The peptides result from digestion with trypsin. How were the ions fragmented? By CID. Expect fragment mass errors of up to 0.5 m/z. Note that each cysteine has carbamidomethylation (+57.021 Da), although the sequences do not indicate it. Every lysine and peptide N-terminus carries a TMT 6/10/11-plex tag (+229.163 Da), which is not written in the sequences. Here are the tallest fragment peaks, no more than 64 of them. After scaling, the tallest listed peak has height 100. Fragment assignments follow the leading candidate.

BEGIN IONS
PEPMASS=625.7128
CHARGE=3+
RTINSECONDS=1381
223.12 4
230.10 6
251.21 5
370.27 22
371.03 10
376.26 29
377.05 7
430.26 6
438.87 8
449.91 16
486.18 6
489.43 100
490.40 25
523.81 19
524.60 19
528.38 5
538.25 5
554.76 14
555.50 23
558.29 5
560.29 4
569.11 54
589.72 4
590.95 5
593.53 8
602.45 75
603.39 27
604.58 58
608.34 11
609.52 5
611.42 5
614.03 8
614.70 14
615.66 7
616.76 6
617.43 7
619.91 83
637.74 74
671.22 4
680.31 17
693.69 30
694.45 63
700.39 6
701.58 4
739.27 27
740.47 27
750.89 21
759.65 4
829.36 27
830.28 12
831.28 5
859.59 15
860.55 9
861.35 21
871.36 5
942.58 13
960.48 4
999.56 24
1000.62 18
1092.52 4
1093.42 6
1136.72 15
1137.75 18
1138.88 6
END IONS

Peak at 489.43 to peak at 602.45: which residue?
Gap of 113.02 observed, consistent with residue mass 113.08 for leucine or isoleucine (L/I).

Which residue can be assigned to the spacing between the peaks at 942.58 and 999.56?
Taking the difference yields 56.98, in agreement with glycine (G), residue mass 57.02.

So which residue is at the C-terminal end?
That is lysine (K).

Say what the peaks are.
370.27 [y4^2+] | 376.26 [y1] | 438.87 [y5^2+] | 486.18 [b2] | 489.43 [y2] | 490.40 [y2 isotope] | 523.81 [y7^2+] | 569.11 [b8^2+] | 602.45 [y3] | 603.39 [y3 isotope] | 619.91 [precursor-H2O^3+] | 637.74 [b9^2+] | 693.69 [b10^2+] | 700.39 [b4] | 759.65 [y11^2+] | 829.36 [b5] | 830.28 [b5 isotope] | 859.59 [y5-NH3] | 860.55 [y5-NH3 isotope] | 942.58 [b6] | 999.56 [b7] | 1000.62 [b7 isotope] | 1136.72 [b8]

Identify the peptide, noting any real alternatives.
QQTIELGHHILK - confident